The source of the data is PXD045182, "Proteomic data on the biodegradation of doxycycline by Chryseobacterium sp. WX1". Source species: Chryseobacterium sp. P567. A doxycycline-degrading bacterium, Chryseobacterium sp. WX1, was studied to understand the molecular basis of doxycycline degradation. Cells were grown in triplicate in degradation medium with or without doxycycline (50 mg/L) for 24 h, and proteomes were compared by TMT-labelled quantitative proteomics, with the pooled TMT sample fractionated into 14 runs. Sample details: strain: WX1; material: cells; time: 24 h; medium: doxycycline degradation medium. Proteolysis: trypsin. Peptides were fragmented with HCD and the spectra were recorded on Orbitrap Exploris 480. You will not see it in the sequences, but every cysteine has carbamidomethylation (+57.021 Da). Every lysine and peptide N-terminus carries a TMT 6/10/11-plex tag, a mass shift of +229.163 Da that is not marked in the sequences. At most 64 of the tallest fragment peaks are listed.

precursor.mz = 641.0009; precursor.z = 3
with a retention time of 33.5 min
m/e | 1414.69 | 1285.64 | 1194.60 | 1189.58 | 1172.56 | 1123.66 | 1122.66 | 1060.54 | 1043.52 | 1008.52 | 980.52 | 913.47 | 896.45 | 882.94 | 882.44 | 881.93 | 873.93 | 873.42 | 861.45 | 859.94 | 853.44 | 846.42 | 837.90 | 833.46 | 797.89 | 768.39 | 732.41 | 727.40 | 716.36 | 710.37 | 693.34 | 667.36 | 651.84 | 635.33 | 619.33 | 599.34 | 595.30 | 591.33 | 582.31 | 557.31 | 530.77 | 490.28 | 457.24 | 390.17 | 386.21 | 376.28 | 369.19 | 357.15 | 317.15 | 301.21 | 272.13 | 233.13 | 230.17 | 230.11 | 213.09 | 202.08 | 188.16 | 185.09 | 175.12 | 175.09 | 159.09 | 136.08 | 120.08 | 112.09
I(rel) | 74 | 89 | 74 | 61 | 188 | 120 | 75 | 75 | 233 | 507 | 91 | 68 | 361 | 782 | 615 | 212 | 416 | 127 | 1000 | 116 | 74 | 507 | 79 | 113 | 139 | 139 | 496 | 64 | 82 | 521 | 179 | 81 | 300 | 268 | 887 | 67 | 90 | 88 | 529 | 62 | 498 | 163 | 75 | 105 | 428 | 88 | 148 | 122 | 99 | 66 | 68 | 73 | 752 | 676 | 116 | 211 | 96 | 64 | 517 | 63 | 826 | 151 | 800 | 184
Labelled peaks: 175.12 y1 +R | 386.21 y3 +PN | 599.34 y5 +GR | 727.40 y6 +Q | 913.47 y7 +W | 457.24 y7²⁺ | 1060.54 y8 +F | 530.77 y8²⁺ | 1189.58 y9 +E | 595.30 y9²⁺ | 651.84 y10²⁺ +I | 716.36 y11²⁺ +E | 797.89 y12²⁺ +Y | 490.28 b2 +PY | 619.33 b3 +E | 732.41 b4 +I | 861.45 b5 +E | 1008.52 b6 +F | 1194.60 b7 +W | 768.39 b10²⁺ +QGR | 272.13 y2-NH3 | 369.19 y3-NH3 | 582.31 y5-NH3 | 710.37 y6-NH3 | 896.45 y7-NH3 | 1043.52 y8-NH3 | 1172.56 y9-NH3 | 1285.64 y10-NH3 | 1414.69 y11-NH3 | 591.33 a3 | 833.46 a5 | 635.33 precursor-NH3³⁺ | 112.09 immonium R-NH3 | 120.08 immonium F | 136.08 immonium Y | 159.09 immonium W | 230.17 cleaved tag
Candidate peptides:
1. PYEIEFWQGRPNR	99%
Precursor error: -1.9 ppm
Share of listed intensity explained: 68%
Backbone bonds with an ion: 10 of 12
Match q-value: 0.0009
Order not shown by the fragments: G9-R10, P11-N12